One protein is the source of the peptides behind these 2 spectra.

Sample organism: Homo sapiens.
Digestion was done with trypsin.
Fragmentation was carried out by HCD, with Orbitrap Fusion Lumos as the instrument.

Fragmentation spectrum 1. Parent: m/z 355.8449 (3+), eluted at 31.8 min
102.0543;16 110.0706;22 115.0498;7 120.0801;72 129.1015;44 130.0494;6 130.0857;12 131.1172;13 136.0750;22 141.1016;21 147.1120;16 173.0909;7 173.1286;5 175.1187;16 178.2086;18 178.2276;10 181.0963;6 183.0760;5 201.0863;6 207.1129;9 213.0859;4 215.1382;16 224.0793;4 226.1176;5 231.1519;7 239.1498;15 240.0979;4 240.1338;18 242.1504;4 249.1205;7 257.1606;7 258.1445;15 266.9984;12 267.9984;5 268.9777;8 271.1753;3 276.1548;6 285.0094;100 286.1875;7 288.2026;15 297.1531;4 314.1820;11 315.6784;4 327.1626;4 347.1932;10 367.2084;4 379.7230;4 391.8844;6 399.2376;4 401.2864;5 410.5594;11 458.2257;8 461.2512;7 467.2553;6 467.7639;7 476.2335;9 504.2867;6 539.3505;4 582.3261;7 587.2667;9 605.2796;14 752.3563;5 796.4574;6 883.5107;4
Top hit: K(gg)AFEEAEK (very strong, 99%)
Identified fragments: imm. F 120.0801, y1-H2O 129.1015, imm. E 102.0543, y1 147.1120, y2-H2O 258.1445, y5 605.2796, y1-NH3 130.0857, b2 314.1820, y3 347.1932, y5-H2O 587.2667, y4 476.2335, y4-H2O 458.2257, b3 461.2512, a2 286.1875, y2 276.1548, y6 752.3563, b2-NH3 297.1531

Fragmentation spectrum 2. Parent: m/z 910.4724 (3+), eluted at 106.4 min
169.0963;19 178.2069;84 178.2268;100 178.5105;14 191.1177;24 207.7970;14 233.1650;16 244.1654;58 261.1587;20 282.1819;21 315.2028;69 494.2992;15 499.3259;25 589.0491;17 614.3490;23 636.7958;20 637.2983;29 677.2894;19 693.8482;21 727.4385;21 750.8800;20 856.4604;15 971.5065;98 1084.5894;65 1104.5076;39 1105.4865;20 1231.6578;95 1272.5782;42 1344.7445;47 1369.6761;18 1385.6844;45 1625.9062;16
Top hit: AFEEAEK(gg)NAPAIIFIDELDAIAPK (very strong, 99%)
Identified fragments: y9 971.5065, y11 1231.6578, y3 315.2028, y10 1084.5894, y2 244.1654, y12 1344.7445, b12 1385.6844, b11 1272.5782, b9 1104.5076, b11^2 M+1 637.2983, y5 499.3259, a2 191.1177, y6 614.3490, y7 727.4385, internal PAI 282.1819, b11^2 636.7958, internal IF 261.1587, internal AP 169.0963, b6 677.2894, y15 1625.9062, internal IF-CO 233.1650, y8 856.4604

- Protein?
  Transitional endoplasmic reticulum ATPase (VCP, P55072).

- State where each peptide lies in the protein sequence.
  KAFEEAEK (288-295), AFEEAEKNAPAIIFIDELDAIAPK (289-312).

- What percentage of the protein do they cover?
  Sequence coverage: 25/806 residues, 3%.